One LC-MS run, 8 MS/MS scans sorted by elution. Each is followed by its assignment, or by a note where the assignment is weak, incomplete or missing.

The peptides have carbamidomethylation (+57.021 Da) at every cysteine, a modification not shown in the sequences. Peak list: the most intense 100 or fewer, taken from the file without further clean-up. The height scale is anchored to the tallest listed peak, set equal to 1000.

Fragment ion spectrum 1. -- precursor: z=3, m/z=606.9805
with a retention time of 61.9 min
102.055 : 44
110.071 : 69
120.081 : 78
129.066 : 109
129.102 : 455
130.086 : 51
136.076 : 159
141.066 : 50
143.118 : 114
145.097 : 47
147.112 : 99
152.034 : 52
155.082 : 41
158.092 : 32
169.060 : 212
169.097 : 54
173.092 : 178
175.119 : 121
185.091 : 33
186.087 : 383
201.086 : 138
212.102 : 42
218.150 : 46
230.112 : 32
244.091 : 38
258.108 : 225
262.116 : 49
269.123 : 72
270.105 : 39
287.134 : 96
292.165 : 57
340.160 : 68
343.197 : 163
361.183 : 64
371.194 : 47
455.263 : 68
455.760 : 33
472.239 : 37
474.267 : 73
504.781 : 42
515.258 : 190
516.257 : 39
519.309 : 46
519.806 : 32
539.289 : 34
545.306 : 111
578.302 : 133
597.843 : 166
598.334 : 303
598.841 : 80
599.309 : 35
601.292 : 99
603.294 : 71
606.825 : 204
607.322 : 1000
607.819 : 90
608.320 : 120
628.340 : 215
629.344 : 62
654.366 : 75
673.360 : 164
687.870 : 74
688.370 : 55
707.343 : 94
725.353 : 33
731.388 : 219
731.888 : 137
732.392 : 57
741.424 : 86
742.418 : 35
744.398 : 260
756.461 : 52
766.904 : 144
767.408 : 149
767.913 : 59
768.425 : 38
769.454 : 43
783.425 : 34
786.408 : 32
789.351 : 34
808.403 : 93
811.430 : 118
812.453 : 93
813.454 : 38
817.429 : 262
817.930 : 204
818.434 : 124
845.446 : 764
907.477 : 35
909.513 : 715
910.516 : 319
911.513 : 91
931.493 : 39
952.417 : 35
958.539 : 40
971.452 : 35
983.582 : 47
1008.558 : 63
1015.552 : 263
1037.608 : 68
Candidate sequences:
1. GQTASSSYKPAILSN(-nh3)GVR (0.70)
Labelled peaks: 136.076 = imm Y | 158.092 = a2 | 169.060 = b2-NH3 | 175.119 = y1 | 186.087 = b2 | 269.123 = b3-H2O | 270.105 = b3-NH3 | 287.134 = b3 | 340.160 = b4-H2O | 455.263 = y9 2+ | 515.258 = y5 | 516.257 = y5 13C | 519.309 = y10 2+ | 628.340 = y6 | 629.344 = y6 13C | 687.870 = y13 2+ | 688.370 = y13 2+ 13C | 731.388 = y14 2+ | 731.888 = y14 2+ 13C | 732.392 = y14 2+ 13C2 | 741.424 = y7 | 766.904 = y15 2+ | 767.408 = y15 2+ 13C | 767.913 = y15 2+ 13C2 | 817.429 = y16 2+ | 817.930 = y16 2+ 13C | 818.434 = y16 2+ 13C2 | 909.513 = y9 | 910.516 = y9 13C | 911.513 = y9 13C2 | 1037.608 = y10

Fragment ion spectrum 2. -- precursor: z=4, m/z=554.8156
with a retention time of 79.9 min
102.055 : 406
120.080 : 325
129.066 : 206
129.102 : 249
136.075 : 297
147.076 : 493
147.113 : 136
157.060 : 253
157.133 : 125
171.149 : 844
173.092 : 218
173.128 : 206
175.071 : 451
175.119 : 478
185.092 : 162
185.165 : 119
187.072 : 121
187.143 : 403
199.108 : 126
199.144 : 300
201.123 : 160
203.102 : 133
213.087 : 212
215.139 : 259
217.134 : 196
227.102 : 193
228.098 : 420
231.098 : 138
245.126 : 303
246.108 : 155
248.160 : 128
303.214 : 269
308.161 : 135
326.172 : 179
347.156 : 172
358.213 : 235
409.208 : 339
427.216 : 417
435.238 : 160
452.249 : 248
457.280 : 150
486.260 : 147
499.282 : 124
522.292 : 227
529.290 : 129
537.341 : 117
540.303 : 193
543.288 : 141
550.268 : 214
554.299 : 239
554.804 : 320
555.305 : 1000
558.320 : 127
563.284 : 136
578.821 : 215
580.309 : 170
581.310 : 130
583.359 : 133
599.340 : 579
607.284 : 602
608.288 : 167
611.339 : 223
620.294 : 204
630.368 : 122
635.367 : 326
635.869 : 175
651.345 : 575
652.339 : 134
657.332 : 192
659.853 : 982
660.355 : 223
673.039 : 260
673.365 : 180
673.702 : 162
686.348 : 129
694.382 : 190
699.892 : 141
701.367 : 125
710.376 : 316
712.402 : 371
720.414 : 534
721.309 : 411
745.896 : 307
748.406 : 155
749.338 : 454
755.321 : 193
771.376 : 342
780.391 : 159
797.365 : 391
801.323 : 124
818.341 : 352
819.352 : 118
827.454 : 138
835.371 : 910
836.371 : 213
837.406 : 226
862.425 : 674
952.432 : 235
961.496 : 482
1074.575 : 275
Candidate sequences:
1. VVLDRHPEIVENAIEAVRR as its M+1 isotope (0.95)
Labelled peaks: 102.055 = imm E | 171.149 = a2 | 175.119 = y1 | 199.144 = b2 | 499.282 = y13 3+ | 529.290 = y9 2+ | 578.821 = y10 2+ | 583.359 = b5 | 630.368 = y5 | 635.367 = y11 2+ | 635.869 = y11 2+ 13C | 673.039 = y17 3+ | 699.892 = y12 2+ | 701.367 = b12 2+ | 720.414 = b6 | 748.406 = y13 2+

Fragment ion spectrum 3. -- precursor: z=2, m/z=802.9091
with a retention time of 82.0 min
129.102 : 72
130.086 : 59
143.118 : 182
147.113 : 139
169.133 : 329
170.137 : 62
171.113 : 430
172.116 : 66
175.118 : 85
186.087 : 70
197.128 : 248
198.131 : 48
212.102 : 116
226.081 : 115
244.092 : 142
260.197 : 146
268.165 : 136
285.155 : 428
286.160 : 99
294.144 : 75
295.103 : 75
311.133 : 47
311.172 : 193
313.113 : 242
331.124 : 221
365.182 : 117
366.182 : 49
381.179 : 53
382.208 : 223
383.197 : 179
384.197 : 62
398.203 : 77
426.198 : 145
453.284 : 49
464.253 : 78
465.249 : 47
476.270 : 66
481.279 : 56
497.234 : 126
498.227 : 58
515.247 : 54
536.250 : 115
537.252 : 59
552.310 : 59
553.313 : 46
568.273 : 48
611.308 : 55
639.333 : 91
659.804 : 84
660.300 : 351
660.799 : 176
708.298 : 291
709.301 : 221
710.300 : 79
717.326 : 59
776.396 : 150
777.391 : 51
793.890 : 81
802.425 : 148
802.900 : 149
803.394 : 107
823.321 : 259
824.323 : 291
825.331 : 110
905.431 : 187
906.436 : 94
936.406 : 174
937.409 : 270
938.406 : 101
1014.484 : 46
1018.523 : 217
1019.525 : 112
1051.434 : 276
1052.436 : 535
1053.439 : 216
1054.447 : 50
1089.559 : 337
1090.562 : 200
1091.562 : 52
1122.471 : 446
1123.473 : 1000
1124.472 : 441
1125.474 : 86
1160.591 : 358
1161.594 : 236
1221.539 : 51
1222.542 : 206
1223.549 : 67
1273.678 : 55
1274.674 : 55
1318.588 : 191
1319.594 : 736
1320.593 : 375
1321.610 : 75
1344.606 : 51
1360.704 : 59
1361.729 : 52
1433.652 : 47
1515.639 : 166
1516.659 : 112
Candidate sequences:
1. ENSLAALEHYSELK as its M+1 isotope (0.99)
Labelled peaks: 129.102 = y1-H2O | 130.086 = y1-NH3 | 147.113 = y1 | 226.081 = b2-H2O | 244.092 = b2 | 260.197 = y2 | 313.113 = b3-H2O | 331.124 = b3 | 426.198 = b4-H2O | 476.270 = y4 | 497.234 = b5-H2O | 498.227 = b5-NH3 | 515.247 = b5 | 568.273 = b6-H2O | 639.333 = y5 | 776.396 = y6 | 793.890 = prec-NH3 2+ | 905.431 = y7 | 906.436 = y7 13C | 1018.523 = y8 | 1019.525 = y8 13C | 1089.559 = y9 | 1090.562 = y9 13C | 1091.562 = y9 13C2 | 1160.591 = y10 | 1161.594 = y10 13C | 1273.678 = y11 | 1274.674 = y11 13C | 1344.606 = b12 | 1360.704 = y12

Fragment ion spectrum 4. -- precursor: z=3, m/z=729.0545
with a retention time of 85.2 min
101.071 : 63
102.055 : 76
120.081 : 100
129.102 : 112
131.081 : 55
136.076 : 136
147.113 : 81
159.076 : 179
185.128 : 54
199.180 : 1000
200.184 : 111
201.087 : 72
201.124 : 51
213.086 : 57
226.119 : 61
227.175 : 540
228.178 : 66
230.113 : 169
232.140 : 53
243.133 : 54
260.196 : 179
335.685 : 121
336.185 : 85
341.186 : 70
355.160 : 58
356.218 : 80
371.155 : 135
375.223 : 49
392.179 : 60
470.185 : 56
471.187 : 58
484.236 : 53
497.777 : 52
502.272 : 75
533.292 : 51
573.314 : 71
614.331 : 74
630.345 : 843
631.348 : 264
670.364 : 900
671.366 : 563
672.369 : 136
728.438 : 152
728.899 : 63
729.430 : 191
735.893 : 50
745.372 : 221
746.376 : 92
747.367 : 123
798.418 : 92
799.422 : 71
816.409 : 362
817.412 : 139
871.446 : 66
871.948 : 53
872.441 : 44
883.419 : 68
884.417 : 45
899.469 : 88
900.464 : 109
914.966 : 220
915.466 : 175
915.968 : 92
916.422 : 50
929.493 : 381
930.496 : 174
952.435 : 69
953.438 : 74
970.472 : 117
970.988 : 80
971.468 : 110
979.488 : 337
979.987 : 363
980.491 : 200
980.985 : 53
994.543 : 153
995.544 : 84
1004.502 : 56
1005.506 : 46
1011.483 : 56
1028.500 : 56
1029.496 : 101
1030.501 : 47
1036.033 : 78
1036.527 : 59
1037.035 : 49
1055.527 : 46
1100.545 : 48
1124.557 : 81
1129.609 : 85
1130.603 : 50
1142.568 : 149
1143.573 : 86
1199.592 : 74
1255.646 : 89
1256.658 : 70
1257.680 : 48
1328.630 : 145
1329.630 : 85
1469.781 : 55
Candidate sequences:
1. LLESGTNPDKSILADPSADLK as its M+1 isotope (0.99)
Labelled peaks: 102.055 = imm E | 129.102 = y1-H2O | 131.081 = int. GT-CO | 147.113 = y1 | 159.076 = int. GT | 185.128 = int. LA | 199.180 = a2 | 200.184 = a2 13C | 201.124 = int. SI | 213.086 = int. PD | 227.175 = b2 | 228.178 = b2 13C | 243.133 = int. LE | 260.196 = y2 | 356.218 = b3 | 371.155 = int. ADPS | 375.223 = y3 | 484.236 = int. PSADL | 533.292 = y5 | 630.345 = y6 | 631.348 = y6 13C | 745.372 = y7 | 746.376 = y7 13C | 816.409 = y8 | 817.412 = y8 13C | 871.446 = y17 2+ | 871.948 = y17 2+ 13C | 914.966 = y18 2+ | 915.466 = y18 2+ 13C | 915.968 = y18 2+ 13C2 | 929.493 = y9 | 930.496 = y9 13C | 979.488 = y19 2+ | 979.987 = y19 2+ 13C | 980.491 = y19 2+ 13C2 | 980.985 = y19 2+ 13C3 | 1036.033 = y20 2+ | 1036.527 = y20 2+ 13C | 1037.035 = y20 2+ 13C2 | 1055.527 = b10 | 1124.557 = b11-H2O | 1129.609 = y11 | 1130.603 = y11 13C | 1142.568 = b11 | 1143.573 = b11 13C | 1255.646 = b12 | 1256.658 = b12 13C | 1469.781 = y14

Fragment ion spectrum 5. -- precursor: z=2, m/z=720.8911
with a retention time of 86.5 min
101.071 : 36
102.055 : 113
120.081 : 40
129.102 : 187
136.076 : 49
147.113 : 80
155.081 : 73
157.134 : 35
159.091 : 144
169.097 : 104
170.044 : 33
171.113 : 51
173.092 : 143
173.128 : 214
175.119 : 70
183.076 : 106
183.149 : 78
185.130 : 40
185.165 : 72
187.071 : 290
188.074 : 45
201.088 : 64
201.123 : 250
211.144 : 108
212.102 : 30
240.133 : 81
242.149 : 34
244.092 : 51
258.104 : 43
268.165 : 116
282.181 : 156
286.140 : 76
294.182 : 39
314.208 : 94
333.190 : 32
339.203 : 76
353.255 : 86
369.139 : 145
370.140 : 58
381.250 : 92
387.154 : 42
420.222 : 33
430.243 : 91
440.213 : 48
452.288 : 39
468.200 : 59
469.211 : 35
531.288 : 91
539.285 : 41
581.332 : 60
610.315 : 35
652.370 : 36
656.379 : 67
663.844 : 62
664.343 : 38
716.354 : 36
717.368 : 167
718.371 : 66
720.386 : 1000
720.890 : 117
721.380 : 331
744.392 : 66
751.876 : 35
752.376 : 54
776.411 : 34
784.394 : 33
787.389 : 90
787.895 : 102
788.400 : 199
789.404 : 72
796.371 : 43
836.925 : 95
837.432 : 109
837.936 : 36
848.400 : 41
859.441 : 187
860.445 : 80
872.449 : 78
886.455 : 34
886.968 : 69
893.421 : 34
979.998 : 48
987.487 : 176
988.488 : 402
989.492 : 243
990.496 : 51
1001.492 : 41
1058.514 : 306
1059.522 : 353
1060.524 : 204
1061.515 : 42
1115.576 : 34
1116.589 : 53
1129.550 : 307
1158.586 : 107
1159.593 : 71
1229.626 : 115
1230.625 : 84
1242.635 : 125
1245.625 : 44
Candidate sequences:
1. LPAVAEAAWTPSAR as its M+1 isotope (0.99)
Labelled peaks: 102.055 = imm E | 159.091 = imm W | 175.119 = y1 | 183.149 = a2 | 211.144 = b2 | 242.149 = int. AVA | 268.165 = int. PAV | 282.181 = b3 | 286.140 = int. TPS | 333.190 = y3 | 339.203 = int. PAVA | 353.255 = a4 | 381.250 = b4 | 430.243 = y4 | 452.288 = b5 | 531.288 = y5 | 539.285 = int. PAVAEA | 581.332 = b6 | 652.370 = b7 | 663.844 = y13 2+ | 664.343 = y13 2+ 13C | 717.368 = y6 | 718.371 = y6 13C | 720.386 = prec 2+ | 720.890 = prec 2+ 13C | 788.400 = y7 | 789.404 = y7 13C | 859.441 = y8 | 860.445 = y8 13C | 988.488 = y9 | 989.492 = y9 13C | 990.496 = y9 13C2 | 1059.522 = y10 | 1060.524 = y10 13C | 1158.586 = y11 | 1159.593 = y11 13C | 1229.626 = y12 | 1230.625 = y12 13C

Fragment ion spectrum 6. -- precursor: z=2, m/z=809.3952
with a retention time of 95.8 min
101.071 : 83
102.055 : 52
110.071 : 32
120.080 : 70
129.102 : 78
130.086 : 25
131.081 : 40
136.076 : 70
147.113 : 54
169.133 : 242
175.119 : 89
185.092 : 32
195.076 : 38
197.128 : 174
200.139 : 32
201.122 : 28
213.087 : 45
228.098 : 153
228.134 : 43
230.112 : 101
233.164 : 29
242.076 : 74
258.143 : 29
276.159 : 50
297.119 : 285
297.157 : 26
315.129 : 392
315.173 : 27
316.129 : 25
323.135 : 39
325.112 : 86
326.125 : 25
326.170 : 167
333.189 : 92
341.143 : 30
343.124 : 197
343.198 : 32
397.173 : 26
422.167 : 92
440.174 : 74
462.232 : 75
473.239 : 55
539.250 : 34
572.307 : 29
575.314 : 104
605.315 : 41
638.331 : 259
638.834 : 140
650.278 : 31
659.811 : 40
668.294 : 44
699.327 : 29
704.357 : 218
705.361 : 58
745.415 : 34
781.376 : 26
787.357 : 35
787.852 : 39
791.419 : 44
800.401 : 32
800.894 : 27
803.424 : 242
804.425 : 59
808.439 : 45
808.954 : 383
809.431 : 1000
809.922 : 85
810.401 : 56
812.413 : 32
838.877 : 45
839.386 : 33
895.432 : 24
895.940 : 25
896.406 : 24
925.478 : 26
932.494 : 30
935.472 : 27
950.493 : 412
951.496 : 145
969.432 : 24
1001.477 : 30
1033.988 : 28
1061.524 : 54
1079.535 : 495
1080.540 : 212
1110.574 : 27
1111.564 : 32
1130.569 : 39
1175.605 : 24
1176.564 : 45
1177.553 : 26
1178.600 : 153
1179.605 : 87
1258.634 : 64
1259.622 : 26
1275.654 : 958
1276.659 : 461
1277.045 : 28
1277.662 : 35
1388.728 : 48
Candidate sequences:
1. SD(-h2o)GTPVEFVELEGTR (0.35)
2. SDGT(-h2o)PVEFVELEGTR (0.35)
3. S(-h2o)DGTPVEFVELEGTR (0.20)
The doubt is over which residue is modified.
Labelled peaks, taking the likeliest candidate: 102.055 = imm E | 120.080 = imm F | 169.133 = int. PV-CO | 175.119 = y1 | 197.128 = int. PV | 242.076 = b3 | 315.129 = a4 | 315.173 = y3-H2O | 316.129 = a4 13C | 325.112 = b4-H2O | 326.170 = int. PVE | 333.189 = y3 | 343.124 = b4 | 422.167 = b5-H2O | 440.174 = b5 | 462.232 = y4 | 473.239 = int. PVEF | 539.250 = b6 | 572.307 = int. PVEFV | 575.314 = y5 | 638.331 = y11 2+ | 638.834 = y11 2+ 13C | 650.278 = b7-H2O | 668.294 = b7 | 704.357 = y6 | 705.361 = y6 13C | 803.424 = y7 | 804.425 = y7 13C | 896.406 = b9-H2O | 932.494 = y8-H2O | 950.493 = y8 | 951.496 = y8 13C | 1061.524 = y9-H2O | 1079.535 = y9 | 1080.540 = y9 13C | 1178.600 = y10 | 1179.605 = y10 13C | 1258.634 = y11-NH3 | 1275.654 = y11 | 1276.659 = y11 13C | 1277.662 = y11 13C2

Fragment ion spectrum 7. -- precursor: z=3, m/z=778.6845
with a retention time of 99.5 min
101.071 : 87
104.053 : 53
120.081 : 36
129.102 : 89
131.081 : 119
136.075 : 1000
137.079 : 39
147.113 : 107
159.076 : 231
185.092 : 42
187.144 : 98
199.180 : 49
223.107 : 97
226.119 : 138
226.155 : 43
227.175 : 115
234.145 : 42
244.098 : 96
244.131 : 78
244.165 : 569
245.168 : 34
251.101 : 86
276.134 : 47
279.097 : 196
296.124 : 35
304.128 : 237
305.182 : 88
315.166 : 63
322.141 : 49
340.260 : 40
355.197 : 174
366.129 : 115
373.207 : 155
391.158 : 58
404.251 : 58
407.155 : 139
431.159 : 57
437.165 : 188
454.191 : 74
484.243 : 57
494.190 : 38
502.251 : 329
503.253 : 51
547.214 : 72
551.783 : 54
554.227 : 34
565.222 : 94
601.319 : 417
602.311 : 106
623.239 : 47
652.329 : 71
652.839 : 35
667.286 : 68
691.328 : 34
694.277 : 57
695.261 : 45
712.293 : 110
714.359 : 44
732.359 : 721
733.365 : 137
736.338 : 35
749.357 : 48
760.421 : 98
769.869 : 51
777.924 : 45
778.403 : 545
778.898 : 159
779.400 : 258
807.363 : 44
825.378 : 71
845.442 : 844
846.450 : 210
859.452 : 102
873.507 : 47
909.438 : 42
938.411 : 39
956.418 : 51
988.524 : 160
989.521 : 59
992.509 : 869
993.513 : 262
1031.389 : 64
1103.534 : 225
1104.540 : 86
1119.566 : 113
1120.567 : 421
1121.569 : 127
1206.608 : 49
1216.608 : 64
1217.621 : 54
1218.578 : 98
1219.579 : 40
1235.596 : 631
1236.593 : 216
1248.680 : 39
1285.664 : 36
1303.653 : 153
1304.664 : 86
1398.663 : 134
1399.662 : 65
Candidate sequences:
1. GSVAADDDDANPSMDIDQIVASK (0.50)
2. GSVAADDDDANPAM(ox)DIDQIVASK (0.40)
The fragments do not clearly separate these candidates.
Labelled peaks, taking the likeliest candidate: 101.071 = imm Q | 104.053 = imm M | 129.102 = y1-H2O | 147.113 = y1 | 226.119 = b3-H2O | 234.145 = y2 | 244.131 = b3 | 305.182 = y3 | 315.166 = b4 | 404.251 = y4 | 551.783 = y10-NH3 2+ | 652.329 = y12 2+ | 760.421 = y7 | 873.507 = y8 | 988.524 = y9 | 989.521 = y9 13C | 1031.389 = b11 | 1119.566 = y10 | 1206.608 = y11 | 1285.664 = y12-H2O | 1303.653 = y12 | 1304.664 = y12 13C

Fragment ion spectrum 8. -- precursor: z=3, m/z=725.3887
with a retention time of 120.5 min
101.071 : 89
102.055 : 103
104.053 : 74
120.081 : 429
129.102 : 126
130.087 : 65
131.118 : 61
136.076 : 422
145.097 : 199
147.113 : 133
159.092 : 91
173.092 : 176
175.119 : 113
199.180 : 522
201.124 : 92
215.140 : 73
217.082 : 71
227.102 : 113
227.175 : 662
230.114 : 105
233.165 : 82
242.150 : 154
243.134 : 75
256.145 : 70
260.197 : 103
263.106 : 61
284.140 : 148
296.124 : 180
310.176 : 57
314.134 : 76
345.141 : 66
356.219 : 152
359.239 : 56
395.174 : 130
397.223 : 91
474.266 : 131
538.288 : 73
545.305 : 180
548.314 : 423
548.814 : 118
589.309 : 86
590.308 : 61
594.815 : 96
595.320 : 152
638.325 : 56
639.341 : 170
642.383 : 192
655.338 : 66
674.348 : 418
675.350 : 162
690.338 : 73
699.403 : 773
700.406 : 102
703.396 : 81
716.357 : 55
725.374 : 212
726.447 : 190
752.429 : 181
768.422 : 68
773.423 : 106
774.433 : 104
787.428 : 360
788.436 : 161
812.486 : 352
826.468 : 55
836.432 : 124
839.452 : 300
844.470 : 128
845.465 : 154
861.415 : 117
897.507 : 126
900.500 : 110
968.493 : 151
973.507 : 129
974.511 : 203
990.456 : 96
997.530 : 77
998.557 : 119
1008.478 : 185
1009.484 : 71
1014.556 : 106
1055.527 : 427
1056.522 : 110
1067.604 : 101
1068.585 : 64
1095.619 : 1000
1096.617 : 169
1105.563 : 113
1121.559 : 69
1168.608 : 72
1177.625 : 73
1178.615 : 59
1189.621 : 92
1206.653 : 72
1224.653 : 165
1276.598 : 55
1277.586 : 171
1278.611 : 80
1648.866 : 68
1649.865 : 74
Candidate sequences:
1. LQNADLLTQYNLIEADLAR (0.99)
Labelled peaks: 101.071 = imm Q | 102.055 = imm E | 136.076 = imm Y | 175.119 = y1 | 242.150 = b2 | 359.239 = y3 | 474.266 = y4 | 545.305 = y5 | 589.309 = y10 2+ | 638.325 = b6-NH3 | 655.338 = b6 | 674.348 = y6 | 675.350 = y6 13C | 768.422 = b7 | 787.428 = y7 | 788.436 = y7 13C | 900.500 = y8 | 997.530 = b9 | 1014.556 = y9 | 1177.625 = y10

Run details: The protease used was trypsin. MS instrument: Orbitrap Exploris 480 | fragmentation: HCD.